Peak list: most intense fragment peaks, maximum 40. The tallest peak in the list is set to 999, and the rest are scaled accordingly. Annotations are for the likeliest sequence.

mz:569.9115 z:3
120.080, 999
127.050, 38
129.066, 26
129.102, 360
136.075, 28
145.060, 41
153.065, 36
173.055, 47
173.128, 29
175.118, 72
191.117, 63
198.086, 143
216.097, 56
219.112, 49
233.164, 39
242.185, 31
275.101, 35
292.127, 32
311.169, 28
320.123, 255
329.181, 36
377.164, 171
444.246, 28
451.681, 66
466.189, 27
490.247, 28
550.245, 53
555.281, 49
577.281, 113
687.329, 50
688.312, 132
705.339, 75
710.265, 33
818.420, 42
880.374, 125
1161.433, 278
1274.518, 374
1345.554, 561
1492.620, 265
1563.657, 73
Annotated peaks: y1 (175.118), y5 (710.265), y7 (880.374), y10 (1161.433), y11 (1274.518), y12 (1345.554), y13 (1492.620), y14 (1563.657), b2 (145.060), b3 (216.097), b2-H2O (127.050), b3-H2O (198.086), int. AF-CO (191.117), int. AF (219.112), int. AIGS (329.181), imm. F (120.080)
Proposed peptide: GSAFAIGSDGLC[Carbamidomethyl]C[Carbamidomethyl]QSR with a sodium ion in place of a proton (+21.982 Da); the site is not settled, probability 90%
Source protein: ATP-dependent RNA helicase DDX1 (Ddx1, Q641Y8)
Residues: 99-114
Organism: Rattus norvegicus
Neutral mass: 1706.713 Da

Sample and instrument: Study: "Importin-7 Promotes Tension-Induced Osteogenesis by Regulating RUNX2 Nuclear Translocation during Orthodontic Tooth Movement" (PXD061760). Organism of origin: Rattus norvegicus. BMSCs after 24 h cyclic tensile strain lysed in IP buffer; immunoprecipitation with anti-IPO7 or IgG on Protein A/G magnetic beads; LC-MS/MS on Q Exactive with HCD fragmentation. Sample conditions: material: bone marrow mesenchymal stem cells (lysate); pull-down: anti-IPO7 antibody; extract: immunoprecipitate. enzyme=trypsin. Run on Q Exactive. These are deconvoluted peaks, so an ion of higher charge, the precursor included, can appear at its 1+ m/z.